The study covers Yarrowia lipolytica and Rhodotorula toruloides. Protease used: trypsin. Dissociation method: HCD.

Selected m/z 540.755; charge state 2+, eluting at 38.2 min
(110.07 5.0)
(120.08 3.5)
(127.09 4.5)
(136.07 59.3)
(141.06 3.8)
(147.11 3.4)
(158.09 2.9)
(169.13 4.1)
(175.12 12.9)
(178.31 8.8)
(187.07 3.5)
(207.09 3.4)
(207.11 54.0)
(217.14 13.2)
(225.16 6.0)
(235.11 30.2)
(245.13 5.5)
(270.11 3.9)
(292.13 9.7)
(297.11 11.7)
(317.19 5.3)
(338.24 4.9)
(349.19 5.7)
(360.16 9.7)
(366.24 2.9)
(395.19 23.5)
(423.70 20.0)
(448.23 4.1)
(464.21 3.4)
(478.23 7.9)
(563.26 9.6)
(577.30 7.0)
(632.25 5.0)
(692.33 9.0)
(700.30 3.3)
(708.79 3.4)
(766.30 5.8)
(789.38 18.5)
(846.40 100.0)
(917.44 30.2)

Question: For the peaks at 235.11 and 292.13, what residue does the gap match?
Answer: A gap of 57.02 fits glycine (G), residue mass 57.02.

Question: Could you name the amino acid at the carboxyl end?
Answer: K, that is, lysine.

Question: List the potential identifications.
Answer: YAGPDVEAMK
Confidence in the match: very strong
Close rivals: none found

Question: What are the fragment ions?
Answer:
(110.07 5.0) ?
(120.08 3.5) ?
(127.09 4.5) ?
(136.07 59.3) imm(Y)
(141.06 3.8) ?
(147.11 3.4) y1
(158.09 2.9) ?
(169.13 4.1) ?
(175.12 12.9) ?
(178.31 8.8) ?
(187.07 3.5) ?
(207.09 3.4) ?
(207.11 54.0) a2
(217.14 13.2) ?
(225.16 6.0) ?
(235.11 30.2) b2
(245.13 5.5) ?
(270.11 3.9) GPD internal
(292.13 9.7) b3
(297.11 11.7) ?
(317.19 5.3) ?
(338.24 4.9) ?
(349.19 5.7) y3
(360.16 9.7) ?
(366.24 2.9) ?
(395.19 23.5) y7 2+
(423.70 20.0) y8 2+
(448.23 4.1) ?
(464.21 3.4) ?
(478.23 7.9) y4
(563.26 9.6) ?
(577.30 7.0) y5
(632.25 5.0) ?
(692.33 9.0) y6
(700.30 3.3) ?
(708.79 3.4) ?
(766.30 5.8) ?
(789.38 18.5) y7
(846.40 100.0) y8
(917.44 30.2) y9

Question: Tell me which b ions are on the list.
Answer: b2 and b3.

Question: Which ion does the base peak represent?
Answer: The signal at m/z 846.40 is annotated y8: the last 8 residues (GPDVEAMK), charge 1+.

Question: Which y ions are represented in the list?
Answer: y1, y3, y4, y5, y6, y7, y8 and y9.

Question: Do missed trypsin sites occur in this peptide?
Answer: There are none.